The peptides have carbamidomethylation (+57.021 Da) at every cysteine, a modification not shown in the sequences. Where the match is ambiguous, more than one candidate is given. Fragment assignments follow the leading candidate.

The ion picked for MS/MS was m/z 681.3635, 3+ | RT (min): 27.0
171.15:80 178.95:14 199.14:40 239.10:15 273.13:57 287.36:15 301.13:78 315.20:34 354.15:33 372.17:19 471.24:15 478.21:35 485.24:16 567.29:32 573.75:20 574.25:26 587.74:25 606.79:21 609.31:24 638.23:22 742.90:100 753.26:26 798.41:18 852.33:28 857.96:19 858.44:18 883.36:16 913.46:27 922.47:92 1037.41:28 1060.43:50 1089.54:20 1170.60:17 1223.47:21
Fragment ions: 315.20 = y(3) | 1089.54 = y(12) | 742.90 = y(16)²⁺ | 857.96 = y(18)²⁺ | 922.47 = y(19)²⁺ | 199.14 = b(2) | 913.46 = y(19)-H2O²⁺ | 171.15 = a(2)
Interpretation: VVETEPGIKGDTASGGTKPAK 0.90
Mass error: -0.2 ppm
Intensity explained: 37%
Taxon: Bacillus atrophaeus
Order not fixed by the main ion series: T4-E5, P6-K9, G10-K18, P19-K21

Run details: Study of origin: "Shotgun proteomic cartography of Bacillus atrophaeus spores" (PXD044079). The sample was prepared from Bacillus atrophaeus ATCC 9372. The sample: strain: ATCC 9372; material: spores; extract: SDS-PAGE single band, trypsin digest. Digestion: trypsin. Mass spectrometer: Q Exactive HF.